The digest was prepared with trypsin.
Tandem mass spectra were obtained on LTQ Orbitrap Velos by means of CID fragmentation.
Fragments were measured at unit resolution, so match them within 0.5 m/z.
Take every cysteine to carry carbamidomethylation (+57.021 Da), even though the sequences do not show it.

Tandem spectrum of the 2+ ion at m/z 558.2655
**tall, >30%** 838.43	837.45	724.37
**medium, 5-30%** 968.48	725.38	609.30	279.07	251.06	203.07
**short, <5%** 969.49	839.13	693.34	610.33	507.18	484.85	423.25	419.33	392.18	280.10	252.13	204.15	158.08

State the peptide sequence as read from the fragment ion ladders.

Since the precursor at m/z 558.2655 has charge 2+, its neutral mass is 1114.516 Da.

Here is the y series, read from the C-terminus and starting from water plus a proton (19.018):
y? 423.25: +404.23 = a gap (residues unknown)
y? 609.30: +186.05 = W
y? 724.37: +115.07 = D
y? 837.45: +113.08 = L/I
y? 968.48: +131.03 = M
From the end of the y ladder to the whole peptide (MH+): 147.04 = F

Starting from a proton (1.007), the b series reads from the N-terminus:
b2 279.07: +278.06 = maybe D + Y, or F + M, or M + M(+15.99); order not shown
b3 392.18: +113.11 = L/I
b4 507.18: +115.00 = D
b5 693.34: +186.16 = W
Interval from the last b ion to the full peptide (MH+ less H2O): 404.17 = a gap (residues unknown)

The steps fix FMLDW[404.23 Da], where a mass stands for residues that they leave open. L = Leu or Ile.

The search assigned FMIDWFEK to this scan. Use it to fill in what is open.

FEK weighs 404.206, for the gap of 404.23.
Whole peptide: calculated 1114.516 Da, measured 1114.516.

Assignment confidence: firm
Assignments: 251.06 a(2), 279.07 b(2), 392.18 b(3), 423.25 y(3), 484.85 y(7)++, 507.18 b(4), 609.30 y(4), 610.33 y(4) M+1, 693.34 b(5), 724.37 y(5), 725.38 y(5) M+1, 837.45 y(6), 838.43 y(6) M+1, 968.48 y(7)